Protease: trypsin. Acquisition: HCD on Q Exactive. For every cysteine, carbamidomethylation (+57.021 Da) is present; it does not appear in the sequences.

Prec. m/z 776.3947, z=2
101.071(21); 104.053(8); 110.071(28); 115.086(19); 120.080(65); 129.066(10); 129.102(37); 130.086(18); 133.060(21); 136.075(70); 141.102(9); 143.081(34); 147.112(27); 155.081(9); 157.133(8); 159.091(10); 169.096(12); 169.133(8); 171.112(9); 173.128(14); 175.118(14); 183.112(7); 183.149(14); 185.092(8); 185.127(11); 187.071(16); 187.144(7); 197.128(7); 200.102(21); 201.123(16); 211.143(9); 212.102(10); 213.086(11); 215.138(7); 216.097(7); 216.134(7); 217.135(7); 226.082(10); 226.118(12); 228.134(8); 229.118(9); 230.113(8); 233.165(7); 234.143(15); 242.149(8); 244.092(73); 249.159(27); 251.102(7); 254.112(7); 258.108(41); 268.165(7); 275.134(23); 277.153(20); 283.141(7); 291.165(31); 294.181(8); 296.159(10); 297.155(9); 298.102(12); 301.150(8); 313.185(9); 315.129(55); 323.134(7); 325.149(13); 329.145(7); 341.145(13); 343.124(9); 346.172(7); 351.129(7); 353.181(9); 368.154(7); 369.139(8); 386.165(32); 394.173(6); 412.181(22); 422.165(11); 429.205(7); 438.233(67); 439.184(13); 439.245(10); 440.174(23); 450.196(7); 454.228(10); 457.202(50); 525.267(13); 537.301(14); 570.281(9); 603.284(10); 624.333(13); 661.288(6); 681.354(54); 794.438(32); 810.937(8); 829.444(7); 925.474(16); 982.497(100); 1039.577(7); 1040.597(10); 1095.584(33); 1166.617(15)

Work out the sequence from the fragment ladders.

With m/z 776.3947 and charge 2+, the precursor has a neutral mass of 1550.775 Da.

Start at 19.018 (water plus a proton) and follow the y series from the C-terminus:
y1 147.112: +128.094 = K
y2 234.143: +87.031 = S
y3 291.165: +57.022 = G
y4 438.233: +147.068 = F
y5 537.301: +99.068 = V
y6 624.333: +87.032 = S
y7 681.354: +57.021 = G
y8 794.438: +113.084 = L/I
y9 925.474: +131.036 = M
y10 982.497: +57.023 = G
y11 1095.584: +113.087 = L/I
y12 1166.617: +71.033 = A
Difference between MH+ and the last y ion: 385.17 = an unread stretch

Start at 1.007 (a proton) and follow the b series from the N-terminus:
b2 143.081: +142.074 = maybe A + A
b3 258.108: +115.027 = D
b4 386.165: +128.057 = Q
b5 457.202: +71.037 = A
b6 570.281: +113.079 = L/I

These steps get as far as <gap 142.074>DQALGMLGSVFGSK, leaving the gaps open. Leu and Ile weigh the same, so both are written L.

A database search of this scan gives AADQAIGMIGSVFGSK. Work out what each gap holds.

142.074: AA, 142.074 by calculation
Peptide mass: 1550.776 Da (calculated).

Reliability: secure
What each peak is: 101.071 = imm(Q), 104.053 = imm(M), 115.086 = a2, 120.080 = imm(F), 129.102 = y1-H2O, 130.086 = y1-NH3, 143.081 = b2, 147.112 = y1, 157.133 = internal-AI-CO, 171.112 = internal-IG, 185.127 = internal-AI, 187.071 = internal-AD, 200.102 = internal-QA, 216.097 = internal-DQ-CO, 216.134 = y2-H2O, 230.113 = a3, 234.143 = y2, 242.149 = internal-AIG, 244.092 = internal-DQ, 258.108 = b3, 291.165 = y3, 313.185 = internal-QAI, 315.129 = internal-ADQ, 368.154 = b4-H2O, 369.139 = b4-NH3, 386.165 = b4, 429.205 = a5, 438.233 = y4, 440.174 = b5-NH3, 457.202 = b5, 537.301 = y5, 570.281 = b6, 624.333 = y6, 681.354 = y7, 794.438 = y8, 925.474 = y9, 982.497 = y10, 1095.584 = y11, 1166.617 = y12